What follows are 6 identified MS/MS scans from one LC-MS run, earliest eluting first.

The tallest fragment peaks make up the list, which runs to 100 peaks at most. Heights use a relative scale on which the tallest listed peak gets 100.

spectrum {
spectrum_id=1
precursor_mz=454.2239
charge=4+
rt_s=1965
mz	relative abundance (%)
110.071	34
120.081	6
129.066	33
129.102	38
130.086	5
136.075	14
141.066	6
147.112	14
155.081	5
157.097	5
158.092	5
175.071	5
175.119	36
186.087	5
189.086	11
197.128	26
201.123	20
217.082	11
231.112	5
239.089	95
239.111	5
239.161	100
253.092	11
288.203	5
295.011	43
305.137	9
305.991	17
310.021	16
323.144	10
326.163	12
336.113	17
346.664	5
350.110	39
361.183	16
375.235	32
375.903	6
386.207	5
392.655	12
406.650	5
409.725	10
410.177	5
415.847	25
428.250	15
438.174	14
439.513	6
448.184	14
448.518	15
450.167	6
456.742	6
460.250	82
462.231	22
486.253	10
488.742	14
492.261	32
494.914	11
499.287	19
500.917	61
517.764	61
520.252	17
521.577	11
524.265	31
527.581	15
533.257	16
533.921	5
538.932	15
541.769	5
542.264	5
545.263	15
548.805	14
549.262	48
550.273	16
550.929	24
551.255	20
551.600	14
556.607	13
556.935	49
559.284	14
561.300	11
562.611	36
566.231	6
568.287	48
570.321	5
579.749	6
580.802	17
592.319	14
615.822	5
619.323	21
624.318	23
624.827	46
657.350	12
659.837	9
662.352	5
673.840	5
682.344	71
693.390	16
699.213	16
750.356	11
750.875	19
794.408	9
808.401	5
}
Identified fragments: imm(H) = 110.071, b2 = 129.066, y1-NH3 = 158.092, y1 = 175.119, internal ANH = 323.144, y3 = 375.235, y7(2+) = 409.725, internal ANHD = 438.174, y8(2+) = 460.250, y13(3+) = 500.917, y9(2+) = 517.764, y14(3+) = 538.932, y10-H2O(2+) = 559.284, y5 = 561.300, y15(3+) = 562.611, b6 = 566.231, y10(2+) = 568.287, y11-H2O(2+) = 615.822, y11(2+) = 624.827, y12(2+) = 682.344, y13(2+) = 750.875
Best candidate: GAANHDLTDTTRADLSR
ID confidence: very high
Elemental formula: C72H120N26O29 | Precursor mass error: -2.7 ppm | Intensity explained: 34% | Measured neutral mass: 1812.866 Da

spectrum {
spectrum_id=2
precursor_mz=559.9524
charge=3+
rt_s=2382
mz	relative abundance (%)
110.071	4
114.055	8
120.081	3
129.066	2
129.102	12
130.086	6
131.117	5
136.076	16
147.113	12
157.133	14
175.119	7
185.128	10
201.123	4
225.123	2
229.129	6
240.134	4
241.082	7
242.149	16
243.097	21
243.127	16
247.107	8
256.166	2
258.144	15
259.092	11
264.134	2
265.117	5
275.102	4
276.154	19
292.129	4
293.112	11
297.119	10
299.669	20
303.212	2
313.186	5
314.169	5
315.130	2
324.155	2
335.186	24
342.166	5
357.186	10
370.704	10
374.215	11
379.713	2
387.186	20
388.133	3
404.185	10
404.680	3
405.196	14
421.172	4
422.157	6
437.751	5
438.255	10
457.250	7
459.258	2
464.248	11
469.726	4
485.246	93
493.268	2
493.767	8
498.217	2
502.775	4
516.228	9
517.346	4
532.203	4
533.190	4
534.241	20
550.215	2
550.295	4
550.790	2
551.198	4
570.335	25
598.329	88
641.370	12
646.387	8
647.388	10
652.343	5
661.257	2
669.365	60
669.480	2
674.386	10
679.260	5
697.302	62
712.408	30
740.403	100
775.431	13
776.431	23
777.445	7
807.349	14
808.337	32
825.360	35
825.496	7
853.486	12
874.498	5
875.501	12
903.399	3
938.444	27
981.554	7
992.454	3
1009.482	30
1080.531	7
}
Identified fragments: y1-H2O = 129.102, y1-NH3 = 130.086, imm(Y) = 136.076, y1 = 147.113, internal LA-CO = 157.133, internal LA = 185.128, internal EE-H2O = 241.082, internal QL = 242.149, b4(2+) = 243.127, internal LAA = 256.166, y2-H2O = 258.144, internal EE = 259.092, internal QY-CO = 264.134, internal YE-CO = 265.117, internal YE-H2O = 275.102, y2 = 276.154, internal QY = 292.129, internal YE = 293.112, b5(2+) = 299.669, internal AQL = 313.186, b6(2+) = 335.186, b3 = 357.186, b7(2+) = 370.704, y3-H2O = 387.186, internal EEE = 388.133, y3 = 405.196, internal QYE = 421.172, internal YEE = 422.157, a4 = 457.250, y7(2+) = 469.726, b4 = 485.246, y4-H2O = 516.228, y4 = 534.241, internal QYEE = 550.215, internal YEEE = 551.198, a5 = 570.335, b5 = 598.329, a6 = 641.370, b6-NH3 = 652.343, b6 = 669.365, y5 = 697.302, a7 = 712.408, b7 = 740.403, y6-H2O = 807.349, y6-NH3 = 808.337, y6 = 825.360, a8 = 825.496, b8 = 853.486, y7 = 938.444, b9 = 981.554, y8-NH3 = 992.454, y8 = 1009.482
Best candidate: REAQLAALQYEEEK
ID confidence: very high
Elemental formula: C72H116N20O26 | Precursor mass error: -0.9 ppm | Intensity explained: 77% | Measured neutral mass: 1676.835 Da

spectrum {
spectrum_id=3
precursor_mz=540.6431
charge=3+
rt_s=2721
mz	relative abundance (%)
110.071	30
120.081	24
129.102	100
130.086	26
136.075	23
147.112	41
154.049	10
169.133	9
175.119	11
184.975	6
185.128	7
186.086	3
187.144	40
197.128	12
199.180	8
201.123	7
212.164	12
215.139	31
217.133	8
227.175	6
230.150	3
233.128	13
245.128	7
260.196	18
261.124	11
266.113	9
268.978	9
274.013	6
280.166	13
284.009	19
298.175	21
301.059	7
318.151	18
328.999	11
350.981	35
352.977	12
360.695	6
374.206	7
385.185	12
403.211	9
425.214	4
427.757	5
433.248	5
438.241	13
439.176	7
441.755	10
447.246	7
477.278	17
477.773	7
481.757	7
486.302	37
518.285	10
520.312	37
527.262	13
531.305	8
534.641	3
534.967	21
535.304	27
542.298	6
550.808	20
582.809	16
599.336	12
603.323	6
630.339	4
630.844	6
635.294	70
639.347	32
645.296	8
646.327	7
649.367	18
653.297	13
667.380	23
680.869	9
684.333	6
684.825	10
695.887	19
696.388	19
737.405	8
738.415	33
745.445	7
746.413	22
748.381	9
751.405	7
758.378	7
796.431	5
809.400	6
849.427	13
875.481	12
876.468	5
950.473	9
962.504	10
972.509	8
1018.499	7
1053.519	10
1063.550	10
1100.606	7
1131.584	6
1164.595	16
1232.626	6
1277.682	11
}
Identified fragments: imm(H) = 110.071, imm(F) = 120.081, y1-H2O = 129.102, y1-NH3 = 130.086, imm(Y) = 136.075, y1 = 147.112, b2 = 230.150, y2 = 260.196, internal PYI = 374.206, y7(2+) = 438.241, b8(2+) = 441.755, b9(2+) = 477.278, y8(2+) = 481.757, y4 = 520.312, precursor-H2O(3+) = 534.641, precursor-NH3(3+) = 534.967, precursor-NH3(3+) 13C = 535.304, b10-NH3(2+) = 542.298, b10(2+) = 550.808, y10(2+) = 582.809, b11(2+) = 599.336, y11-H2O(2+) = 630.339, y11(2+) = 639.347, y5 = 667.380, b12(2+) = 680.869, y12(2+) = 695.887, y12(2+) 13C = 696.388, b13(2+) = 737.405, y6 = 738.415, b7 = 745.445, y13(2+) = 746.413, y7 = 875.481, y8 = 962.504, y9 = 1063.550, b10 = 1100.606, y10 = 1164.595, y11 = 1277.682
Best candidate: KTILTTSHAFPYIK
ID confidence: very high
Elemental formula: C77H122N18O20 | Precursor mass error: -0.5 ppm | Intensity explained: 49% | Measured neutral mass: 1618.907 Da

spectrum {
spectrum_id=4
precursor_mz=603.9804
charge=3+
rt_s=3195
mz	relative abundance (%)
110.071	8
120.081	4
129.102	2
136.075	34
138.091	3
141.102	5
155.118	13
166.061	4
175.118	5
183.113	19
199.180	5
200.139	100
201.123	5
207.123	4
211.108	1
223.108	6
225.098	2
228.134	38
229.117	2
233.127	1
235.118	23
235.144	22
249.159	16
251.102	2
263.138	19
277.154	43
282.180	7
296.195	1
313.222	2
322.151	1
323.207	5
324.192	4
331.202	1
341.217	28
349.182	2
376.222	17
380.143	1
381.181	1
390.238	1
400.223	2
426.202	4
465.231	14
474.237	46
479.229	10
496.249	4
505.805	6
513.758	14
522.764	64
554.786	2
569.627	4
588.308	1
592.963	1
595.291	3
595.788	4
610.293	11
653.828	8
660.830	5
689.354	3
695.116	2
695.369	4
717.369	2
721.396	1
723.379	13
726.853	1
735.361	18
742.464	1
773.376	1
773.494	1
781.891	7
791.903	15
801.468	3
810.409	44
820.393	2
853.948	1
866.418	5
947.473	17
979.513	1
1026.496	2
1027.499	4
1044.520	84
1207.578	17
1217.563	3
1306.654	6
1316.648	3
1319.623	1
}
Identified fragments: imm(H) = 110.071, imm(F) = 120.081, imm(Y) = 136.075, y1 = 175.118, internal SL-H2O = 183.113, a2 = 200.139, internal SL = 201.123, internal PH-CO = 207.123, b2-NH3 = 211.108, internal HS = 225.098, b2 = 228.134, internal PH = 235.118, internal YV-CO = 235.144, internal LY-CO = 249.159, internal YV = 263.138, internal LY = 277.154, a3 = 313.222, internal PHS = 322.151, b3-H2O = 323.207, b3-NH3 = 324.192, b3 = 341.217, y3 = 349.182, internal LYV = 376.222, internal LLY = 390.238, internal YVY = 426.202, y8-H2O(2+) = 465.231, y8(2+) = 474.237, y4-NH3 = 479.229, y4 = 496.249, y9-H2O(2+) = 513.758, y9(2+) = 522.764, y10-H2O(2+) = 595.291, y10-H2O(2+) 13C = 595.788, y5 = 610.293, y11(2+) = 653.828, y6 = 723.379, y12-NH3(2+) = 726.853, y12(2+) = 735.361, y13(2+) = 791.903, y7 = 810.409, y8 = 947.473, y9-NH3 = 1027.499, y9 = 1044.520, y10 = 1207.578, y11 = 1306.654
Best candidate: NLLYVYPHSLNFSSR
ID confidence: very high
Elemental formula: C84H124N22O23 | Precursor mass error: -0.9 ppm | Intensity explained: 87% | Measured neutral mass: 1808.919 Da

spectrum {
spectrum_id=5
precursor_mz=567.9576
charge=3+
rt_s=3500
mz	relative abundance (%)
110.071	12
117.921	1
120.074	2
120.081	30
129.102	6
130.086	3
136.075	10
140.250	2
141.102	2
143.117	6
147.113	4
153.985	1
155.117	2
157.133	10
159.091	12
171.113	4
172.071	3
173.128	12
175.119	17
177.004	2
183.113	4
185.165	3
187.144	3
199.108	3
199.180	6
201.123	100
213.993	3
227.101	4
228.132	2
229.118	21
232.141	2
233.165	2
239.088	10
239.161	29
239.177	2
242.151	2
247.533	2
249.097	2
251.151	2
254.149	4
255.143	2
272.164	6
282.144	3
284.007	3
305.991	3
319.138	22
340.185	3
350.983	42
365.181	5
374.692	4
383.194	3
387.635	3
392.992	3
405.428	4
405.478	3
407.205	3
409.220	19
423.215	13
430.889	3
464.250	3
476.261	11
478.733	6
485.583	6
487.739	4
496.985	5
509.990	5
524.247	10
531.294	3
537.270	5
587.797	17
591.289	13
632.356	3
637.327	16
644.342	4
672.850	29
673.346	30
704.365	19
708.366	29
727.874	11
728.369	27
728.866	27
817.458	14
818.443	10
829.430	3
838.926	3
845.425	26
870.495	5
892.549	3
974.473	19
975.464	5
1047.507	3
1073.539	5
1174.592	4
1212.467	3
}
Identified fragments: imm(H) = 110.071, imm(F) = 120.081, internal GL-CO = 143.117, internal GL = 171.113, y1 = 175.119, a2 = 201.123, b2 = 229.118, internal LQ = 242.151, y3 = 409.220, y7(2+) = 423.215, y8-H2O(2+) = 478.733, y8(2+) = 487.739, y4 = 524.247, y9(2+) = 537.270, y10(2+) = 587.797, y5 = 637.327, y11(2+) = 644.342, y12(2+) = 672.850, y12(2+) 13C = 673.346, y6 = 708.366, y13-H2O(2+) = 727.874, y13-NH3(2+) = 728.369, y13-NH3(2+) 13C = 728.866, y7 = 845.425, y8 = 974.473, b10-NH3 = 1047.507, y9 = 1073.539, y10 = 1174.592
Best candidate: DLQGLTVEHAIDSFR picked at isotope +1
ID confidence: high
Elemental formula: C74H117N21O25 | Intensity explained: 57% | Measured neutral mass: 1700.851 Da (M+1 peak)

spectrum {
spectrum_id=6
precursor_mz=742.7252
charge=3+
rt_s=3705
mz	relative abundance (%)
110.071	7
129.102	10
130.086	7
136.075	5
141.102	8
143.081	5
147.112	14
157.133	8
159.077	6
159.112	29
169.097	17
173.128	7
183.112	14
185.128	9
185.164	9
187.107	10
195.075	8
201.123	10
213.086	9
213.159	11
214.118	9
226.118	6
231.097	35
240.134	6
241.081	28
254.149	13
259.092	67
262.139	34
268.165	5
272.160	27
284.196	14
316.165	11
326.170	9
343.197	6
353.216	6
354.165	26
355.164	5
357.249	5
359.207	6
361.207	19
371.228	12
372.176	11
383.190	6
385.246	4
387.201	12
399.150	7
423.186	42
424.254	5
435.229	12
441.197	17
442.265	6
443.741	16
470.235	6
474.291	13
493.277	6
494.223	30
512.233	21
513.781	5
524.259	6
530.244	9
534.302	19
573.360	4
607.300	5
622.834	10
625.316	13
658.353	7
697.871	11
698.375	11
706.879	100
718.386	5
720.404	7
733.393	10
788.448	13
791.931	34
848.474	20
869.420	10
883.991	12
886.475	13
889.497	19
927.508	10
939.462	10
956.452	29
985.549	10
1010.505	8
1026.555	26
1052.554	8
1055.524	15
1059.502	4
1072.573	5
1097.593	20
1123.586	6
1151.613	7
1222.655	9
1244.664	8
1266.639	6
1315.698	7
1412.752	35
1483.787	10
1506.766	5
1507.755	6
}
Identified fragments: imm(H) = 110.071, y1-H2O = 129.102, y1-NH3 = 130.086, internal AP-CO = 141.102, y1 = 147.112, internal AL-CO = 157.133, internal SA = 159.077, internal AP = 169.097, internal LS-CO = 173.128, internal LS-H2O = 183.112, internal AL = 185.128, internal LV-CO = 185.164, internal LS = 201.123, internal LV = 213.159, a2 = 231.097, internal APA = 240.134, b2-H2O = 241.081, internal LSA-H2O = 254.149, b2 = 259.092, y2 = 262.139, internal VAP = 268.165, internal LSA = 272.160, internal ALV = 284.196, internal PAF = 316.165, y3-H2O = 343.197, b3-H2O = 354.165, y3 = 361.207, internal SALV = 371.228, b3 = 372.176, internal LSAL = 385.246, internal APAF = 387.201, b4-H2O = 441.197, y4 = 474.291, b5-H2O = 512.233, y9(2+) = 513.781, internal PAFAH = 524.259, b5 = 530.244, y5 = 573.360, y11(2+) = 622.834, b6-H2O = 625.316, y12(2+) = 658.353, y13-H2O(2+) = 697.871, y13-H2O(2+) 13C = 698.375, y13(2+) = 706.879, y14-H2O(2+) = 733.393, y7 = 788.448, y15(2+) = 791.931, y16(2+) = 848.474, y17(2+) = 883.991, y8 = 889.497, y18(2+) = 927.508, y9 = 1026.555, y10 = 1097.593, y11 = 1244.664, y12 = 1315.698, y13 = 1412.752, y14 = 1483.787, b15-H2O = 1506.766
Best candidate: EELSALVAPAFAHTSQVLVDK picked at isotope +1
ID confidence: high
Elemental formula: C100H161N25O32 | Intensity explained: 68% | Measured neutral mass: 2225.154 Da (M+1 peak)

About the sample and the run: This one is from Homo sapiens. Digestion enzyme: trypsin. These are HCD spectra.